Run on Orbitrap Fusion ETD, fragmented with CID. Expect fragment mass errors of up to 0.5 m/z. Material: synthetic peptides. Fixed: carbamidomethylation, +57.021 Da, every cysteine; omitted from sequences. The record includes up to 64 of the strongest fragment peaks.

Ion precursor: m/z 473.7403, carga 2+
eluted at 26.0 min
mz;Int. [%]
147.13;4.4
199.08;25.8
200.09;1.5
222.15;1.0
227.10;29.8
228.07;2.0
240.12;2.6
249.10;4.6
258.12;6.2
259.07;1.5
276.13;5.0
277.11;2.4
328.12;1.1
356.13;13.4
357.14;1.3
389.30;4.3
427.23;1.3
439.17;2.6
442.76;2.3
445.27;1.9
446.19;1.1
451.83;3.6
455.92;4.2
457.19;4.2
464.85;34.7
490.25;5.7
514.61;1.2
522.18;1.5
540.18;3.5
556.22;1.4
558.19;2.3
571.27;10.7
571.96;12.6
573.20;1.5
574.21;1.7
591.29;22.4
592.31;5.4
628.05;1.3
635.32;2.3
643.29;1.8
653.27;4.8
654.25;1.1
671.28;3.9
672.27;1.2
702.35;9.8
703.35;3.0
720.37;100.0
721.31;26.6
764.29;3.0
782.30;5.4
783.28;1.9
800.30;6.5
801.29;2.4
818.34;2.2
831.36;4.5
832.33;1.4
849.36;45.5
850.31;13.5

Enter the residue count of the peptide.
8 residues in total.

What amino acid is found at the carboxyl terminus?
K, lysine.

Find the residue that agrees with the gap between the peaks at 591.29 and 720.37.
The two peaks differ by 129.08; this matches glutamate (E), residue mass 129.04.

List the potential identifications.
PEETTLEK
Confidence: 99%

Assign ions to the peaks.
147.13 y1, 276.13 y2, 389.30 y3, 490.25 y4, 591.29 y5, 720.37 y6, 849.36 y7, 227.10 b2, 356.13 b3, 457.19 b4, 558.19 b5, 671.28 b6, 800.30 b7, 258.12 y2-H2O, 702.35 y6-H2O, 831.36 y7-H2O, 439.17 b4-H2O, 540.18 b5-H2O, 653.27 b6-H2O, 782.30 b7-H2O, 199.08 a2, 464.85 precursor-H2O++, 357.14 b3 13C, 592.31 y5 13C, 654.25 b6-H2O 13C, 672.27 b6 13C, 721.31 y6 13C, 783.28 b7-H2O 13C, 801.29 b7 13C, 850.31 y7 13C

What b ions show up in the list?
b2, b3, b4, b5, b6 and b7.

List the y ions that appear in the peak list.
y1, y2, y3, y4, y5, y6 and y7.

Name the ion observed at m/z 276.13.
At m/z 276.13: y2, corresponding to the last 2 residues (EK), charge 1+.